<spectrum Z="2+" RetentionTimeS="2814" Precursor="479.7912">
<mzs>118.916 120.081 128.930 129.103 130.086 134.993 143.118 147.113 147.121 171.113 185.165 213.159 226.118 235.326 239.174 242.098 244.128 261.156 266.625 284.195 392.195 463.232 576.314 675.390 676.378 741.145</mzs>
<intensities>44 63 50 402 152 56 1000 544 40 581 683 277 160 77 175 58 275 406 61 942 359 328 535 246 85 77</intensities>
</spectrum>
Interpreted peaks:
147.113  y1
261.156  y2
392.195  y3
463.232  y4
576.314  y5
675.390  y6
171.113  b2
284.195  b3
129.103  y1-H2O
130.086  y1-NH3
244.128  y2-NH3
143.118  a2
185.165  int(LV-CO)
213.159  int(LV)
Plausible peptides:
1) GLLVIAMNK (confident, 99%)
Theoretical neutral mass: 957.5681 Da
Error: -0.3 ppm
Protein match: Exosome complex component RRP45 (EXOSC9, Q06265)
Neutral mass: 957.568 Da
Order not fixed by the main ion series: G1-L2

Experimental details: In terms of species, the sample is from Homo sapiens. For these spectra the fragmentation method was HCD.